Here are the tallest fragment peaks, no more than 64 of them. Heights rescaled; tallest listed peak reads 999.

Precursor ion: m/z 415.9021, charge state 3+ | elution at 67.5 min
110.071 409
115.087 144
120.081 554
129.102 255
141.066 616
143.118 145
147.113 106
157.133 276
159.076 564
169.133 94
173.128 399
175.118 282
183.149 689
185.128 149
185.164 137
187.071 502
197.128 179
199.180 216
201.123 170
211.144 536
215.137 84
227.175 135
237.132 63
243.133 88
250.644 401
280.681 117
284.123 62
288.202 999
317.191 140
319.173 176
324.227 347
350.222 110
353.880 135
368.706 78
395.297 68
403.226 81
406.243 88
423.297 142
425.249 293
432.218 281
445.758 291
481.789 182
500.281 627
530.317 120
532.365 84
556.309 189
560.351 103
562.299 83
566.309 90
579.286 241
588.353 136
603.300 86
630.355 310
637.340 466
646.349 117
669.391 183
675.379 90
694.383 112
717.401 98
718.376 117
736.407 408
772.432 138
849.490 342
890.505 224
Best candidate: ADPIIVHPDIR
Certainty: very strong, 99%
Elemental formula: C56H92N16O16
Mass error: -2.6 ppm
Explained intensity: 44%
Ion assignments: y(1) at 175.118 | y(2) at 288.202 | y(3) at 403.226 | y(4) at 500.281 | y(4)^2+ at 250.644 | y(5) at 637.340 | y(5)^2+ at 319.173 | y(6) at 736.407 | y(6)^2+ at 368.706 | y(7) at 849.490 | y(7)^2+ at 425.249 | y(8)^2+ at 481.789 | y(9)^2+ at 530.317 | y(9)^3+ at 353.880 | b(2) at 187.071 | b(3) at 284.123 | a(2) at 159.076 | internal-PII at 324.227 | internal-PIIV at 423.297 | internal-PIIVH at 560.351 | imm. H at 110.071

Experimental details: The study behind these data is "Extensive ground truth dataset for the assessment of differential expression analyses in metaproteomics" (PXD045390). The proteins underwent trypsin digestion. Instrument: Orbitrap Exploris 480 (fragmentation by HCD).